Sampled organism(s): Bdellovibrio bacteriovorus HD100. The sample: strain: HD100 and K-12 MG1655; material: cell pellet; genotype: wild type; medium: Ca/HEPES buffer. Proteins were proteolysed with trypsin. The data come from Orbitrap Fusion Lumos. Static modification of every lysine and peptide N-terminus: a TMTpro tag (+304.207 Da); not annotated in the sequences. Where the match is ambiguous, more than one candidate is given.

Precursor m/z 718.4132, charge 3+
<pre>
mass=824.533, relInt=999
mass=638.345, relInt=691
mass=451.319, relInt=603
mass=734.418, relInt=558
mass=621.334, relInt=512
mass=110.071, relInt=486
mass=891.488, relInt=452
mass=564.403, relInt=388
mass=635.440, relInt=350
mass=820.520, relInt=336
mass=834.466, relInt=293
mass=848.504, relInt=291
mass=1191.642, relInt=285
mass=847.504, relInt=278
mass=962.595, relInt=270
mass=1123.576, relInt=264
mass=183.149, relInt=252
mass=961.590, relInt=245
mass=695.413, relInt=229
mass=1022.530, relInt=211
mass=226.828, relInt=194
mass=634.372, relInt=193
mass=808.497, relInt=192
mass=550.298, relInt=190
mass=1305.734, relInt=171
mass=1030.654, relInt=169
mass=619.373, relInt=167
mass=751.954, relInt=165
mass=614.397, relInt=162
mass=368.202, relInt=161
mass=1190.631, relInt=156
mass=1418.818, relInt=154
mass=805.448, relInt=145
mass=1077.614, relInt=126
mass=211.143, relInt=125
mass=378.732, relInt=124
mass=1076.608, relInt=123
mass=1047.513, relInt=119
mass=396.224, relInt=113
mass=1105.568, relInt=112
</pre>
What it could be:
* GFEPVGMTPIGQALK - high, 99%
Molecular formula: C86[13C]14H163N19[15N]4O26S | Monoisotopic mass: 2152.2211 Da | Mass error: -1.6 ppm | Share of listed intensity explained: 36% | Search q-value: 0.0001 | Protein match: Putative secreted protein (Bd3024, Q6MIX1) | Position in protein: 148-162 | Organism: Bdellovibrio bacteriovorus | Measured neutral mass: 2152.218 Da | Order taken from the database: G1-E3, P4-V5, P9-I10, G11-Q12
Peak identities: b_3 638.35; y_1 451.32; b_6 891.49; y_2 564.40; y_3 635.44; y_5 820.52; b_5 834.47; b_8 1123.58; b_7 1022.53; y_7 1030.65; internal PIGQ 396.22; b_8-18 1105.57
Likely co-fragmented peptide: MNAIIIDDHPLAIAAIR [z=3] - b_2 550.30; y_6 614.40; b_3 621.33; b_4 734.42; y_8 824.53; b_5 847.50; y_9 961.59; b_8 1190.63; y_11 1191.64